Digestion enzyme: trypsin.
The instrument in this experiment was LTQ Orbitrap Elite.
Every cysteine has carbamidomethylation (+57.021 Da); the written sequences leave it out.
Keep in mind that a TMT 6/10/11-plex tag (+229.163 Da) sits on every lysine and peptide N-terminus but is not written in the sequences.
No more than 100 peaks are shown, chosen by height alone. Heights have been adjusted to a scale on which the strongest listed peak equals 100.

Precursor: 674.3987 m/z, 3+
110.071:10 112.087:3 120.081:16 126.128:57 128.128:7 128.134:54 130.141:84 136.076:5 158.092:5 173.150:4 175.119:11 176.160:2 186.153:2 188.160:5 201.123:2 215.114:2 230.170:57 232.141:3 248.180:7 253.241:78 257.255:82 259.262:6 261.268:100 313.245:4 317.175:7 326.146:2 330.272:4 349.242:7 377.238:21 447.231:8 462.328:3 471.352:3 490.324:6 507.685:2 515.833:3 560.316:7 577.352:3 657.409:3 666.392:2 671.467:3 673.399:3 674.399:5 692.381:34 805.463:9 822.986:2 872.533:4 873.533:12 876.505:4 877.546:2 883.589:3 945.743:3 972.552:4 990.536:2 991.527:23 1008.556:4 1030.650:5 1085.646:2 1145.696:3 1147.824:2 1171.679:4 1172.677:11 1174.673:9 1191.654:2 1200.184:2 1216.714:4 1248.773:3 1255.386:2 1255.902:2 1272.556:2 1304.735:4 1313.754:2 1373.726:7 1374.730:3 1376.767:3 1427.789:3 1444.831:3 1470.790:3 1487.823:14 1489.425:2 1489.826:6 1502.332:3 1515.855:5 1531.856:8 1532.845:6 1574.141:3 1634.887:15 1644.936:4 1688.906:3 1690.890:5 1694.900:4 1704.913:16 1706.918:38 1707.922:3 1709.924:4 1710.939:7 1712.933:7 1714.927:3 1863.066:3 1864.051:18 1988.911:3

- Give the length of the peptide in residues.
  Residues: 14.

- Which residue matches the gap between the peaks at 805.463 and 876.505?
  Observed 71.042, residue mass 71.037, matched to alanine (A).

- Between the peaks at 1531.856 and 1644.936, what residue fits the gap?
  The spacing comes out at 113.080. That corresponds to leucine or isoleucine (L/I), residue mass 113.084.

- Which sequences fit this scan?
  FISDLADKLISQGR
Match confidence: 99%
Lower-ranked matches: none in contention

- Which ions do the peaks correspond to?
  175.12 [y1]; 232.14 [y2]; 447.23 [y4]; 560.32 [y5]; 1030.65 [y7]; 515.83 [y7^2+]; 1145.70 [y8]; 1216.71 [y9]; 1444.83 [y11]; 1531.86 [y12]; 1644.94 [y13]; 822.99 [y13^2+]; 377.24 [b1]; 490.32 [b2]; 577.35 [b3]; 692.38 [b4]; 805.46 [b5]; 876.51 [b6]; 991.53 [b7]; 158.09 [y1-NH3]; 215.11 [y2-NH3]; 1427.79 [y11-NH3]; 666.39 [b8-NH3^2+]; 349.24 [a1]; 462.33 [a2]; 674.40 [precursor^3+]; 657.41 [internal LADK]; 671.47 [internal KLIS]; 112.09 [immonium R-NH3]; 120.08 [immonium F]; 230.17 [tag ion]; 126.13 [reporter]; 128.13 [reporter]; 128.13 [reporter]; 130.14 [reporter]

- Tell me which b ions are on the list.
  b1, b2, b3, b4, b5, b6 and b7.